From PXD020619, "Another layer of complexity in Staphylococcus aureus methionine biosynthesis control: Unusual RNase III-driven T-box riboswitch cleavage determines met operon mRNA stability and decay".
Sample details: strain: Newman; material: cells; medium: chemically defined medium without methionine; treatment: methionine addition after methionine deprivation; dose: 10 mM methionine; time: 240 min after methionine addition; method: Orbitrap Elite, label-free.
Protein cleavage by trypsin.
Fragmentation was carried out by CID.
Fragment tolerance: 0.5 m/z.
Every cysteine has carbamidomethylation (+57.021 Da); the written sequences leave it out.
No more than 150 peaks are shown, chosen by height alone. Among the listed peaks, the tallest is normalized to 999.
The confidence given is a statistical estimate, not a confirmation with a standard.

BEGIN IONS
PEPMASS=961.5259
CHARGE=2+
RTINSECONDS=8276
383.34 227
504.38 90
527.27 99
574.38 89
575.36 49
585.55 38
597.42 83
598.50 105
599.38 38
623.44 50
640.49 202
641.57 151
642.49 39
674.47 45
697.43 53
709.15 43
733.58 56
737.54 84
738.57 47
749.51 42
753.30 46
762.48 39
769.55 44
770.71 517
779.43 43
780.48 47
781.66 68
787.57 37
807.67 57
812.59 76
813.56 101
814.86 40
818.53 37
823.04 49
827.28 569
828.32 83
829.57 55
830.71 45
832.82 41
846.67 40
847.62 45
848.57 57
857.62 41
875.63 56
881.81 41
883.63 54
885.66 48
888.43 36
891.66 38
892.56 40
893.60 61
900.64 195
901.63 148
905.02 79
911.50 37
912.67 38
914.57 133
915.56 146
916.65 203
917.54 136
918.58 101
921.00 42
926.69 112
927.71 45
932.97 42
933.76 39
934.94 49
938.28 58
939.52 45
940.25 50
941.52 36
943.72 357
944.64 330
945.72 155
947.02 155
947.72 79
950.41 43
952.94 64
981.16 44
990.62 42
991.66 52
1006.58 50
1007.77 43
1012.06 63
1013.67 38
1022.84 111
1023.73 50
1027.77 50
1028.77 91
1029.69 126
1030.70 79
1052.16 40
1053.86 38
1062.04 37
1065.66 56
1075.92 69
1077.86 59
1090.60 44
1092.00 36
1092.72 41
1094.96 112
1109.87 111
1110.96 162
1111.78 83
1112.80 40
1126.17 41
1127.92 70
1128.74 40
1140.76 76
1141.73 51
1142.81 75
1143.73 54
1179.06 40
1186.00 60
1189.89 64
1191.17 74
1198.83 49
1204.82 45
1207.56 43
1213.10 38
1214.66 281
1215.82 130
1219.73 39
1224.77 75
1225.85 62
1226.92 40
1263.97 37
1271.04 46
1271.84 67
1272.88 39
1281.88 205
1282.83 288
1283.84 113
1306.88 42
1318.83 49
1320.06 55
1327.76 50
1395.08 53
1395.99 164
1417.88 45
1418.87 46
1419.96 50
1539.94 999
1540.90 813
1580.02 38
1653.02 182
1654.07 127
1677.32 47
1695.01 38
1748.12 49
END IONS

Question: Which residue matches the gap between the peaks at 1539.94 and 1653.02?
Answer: The peaks are 113.08 apart, matching leucine or isoleucine (L/I) with residue mass 113.08.

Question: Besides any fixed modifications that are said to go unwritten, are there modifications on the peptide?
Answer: The answer is no.

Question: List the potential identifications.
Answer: GVIIPDISNIYYSQLAR
Est. probability: 0.99
Could also be: none

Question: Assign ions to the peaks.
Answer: 574.38 (y5); 737.54 (y6); 900.64 (y7); 1013.67 (y8); 1214.66 (y10); 1327.76 (y11); 1539.94 (y13); 770.71 (y13²⁺); 1653.02 (y14); 827.28 (y14²⁺); 383.34 (b4); 1022.84 (b10); 891.66 (b9-H2O); 892.56 (b9-NH3); 1417.88 (b13-H2O); 1418.87 (b13-NH3); 738.57 (y6 13C); 1023.73 (b10 13C); 1215.82 (y10 13C); 1419.96 (b13-NH3 13C); 1540.90 (y13 13C); 1654.07 (y14 13C)

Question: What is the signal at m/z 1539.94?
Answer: m/z 1539.94 is y13: the last 13 residues (PDISNIYYSQLAR), charge 1+.

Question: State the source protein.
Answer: Catabolite control protein A (ccpA, P67655), residues 64 to 80.